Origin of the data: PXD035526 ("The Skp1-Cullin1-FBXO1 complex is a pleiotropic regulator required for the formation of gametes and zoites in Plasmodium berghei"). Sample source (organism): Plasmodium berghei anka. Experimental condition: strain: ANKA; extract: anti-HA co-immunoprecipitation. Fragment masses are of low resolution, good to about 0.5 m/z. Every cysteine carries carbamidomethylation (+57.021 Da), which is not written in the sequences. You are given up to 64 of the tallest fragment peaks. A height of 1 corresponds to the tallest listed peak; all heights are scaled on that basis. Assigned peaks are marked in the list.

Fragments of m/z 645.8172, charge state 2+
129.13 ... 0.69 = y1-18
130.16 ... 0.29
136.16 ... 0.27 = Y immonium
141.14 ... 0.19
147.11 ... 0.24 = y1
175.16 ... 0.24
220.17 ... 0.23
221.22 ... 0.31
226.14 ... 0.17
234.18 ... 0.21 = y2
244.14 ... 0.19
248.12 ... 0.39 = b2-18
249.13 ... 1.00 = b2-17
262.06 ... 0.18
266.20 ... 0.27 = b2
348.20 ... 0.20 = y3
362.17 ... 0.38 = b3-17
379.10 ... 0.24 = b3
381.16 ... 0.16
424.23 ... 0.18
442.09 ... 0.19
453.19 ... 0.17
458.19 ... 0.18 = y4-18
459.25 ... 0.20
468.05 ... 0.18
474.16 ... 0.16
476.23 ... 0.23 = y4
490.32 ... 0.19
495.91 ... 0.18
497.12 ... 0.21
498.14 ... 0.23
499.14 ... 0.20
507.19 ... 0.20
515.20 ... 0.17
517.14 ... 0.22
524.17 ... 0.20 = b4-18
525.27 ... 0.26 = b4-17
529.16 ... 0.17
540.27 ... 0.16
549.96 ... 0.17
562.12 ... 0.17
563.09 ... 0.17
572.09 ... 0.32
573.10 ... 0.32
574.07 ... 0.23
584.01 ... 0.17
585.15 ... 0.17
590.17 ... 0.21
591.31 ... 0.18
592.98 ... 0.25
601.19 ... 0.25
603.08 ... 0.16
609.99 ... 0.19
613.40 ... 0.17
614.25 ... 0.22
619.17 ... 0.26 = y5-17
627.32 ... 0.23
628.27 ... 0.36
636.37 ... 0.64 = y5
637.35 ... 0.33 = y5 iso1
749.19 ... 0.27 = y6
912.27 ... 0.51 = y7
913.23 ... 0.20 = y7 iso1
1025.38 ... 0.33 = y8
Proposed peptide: QHIYICQNSK
How sure: very high
Formula: C55H87N17O17S
Calculated monoisotopic mass: 1289.6187 Da
Precursor mass error: +0.9 ppm
Observed mass: 1289.620 Da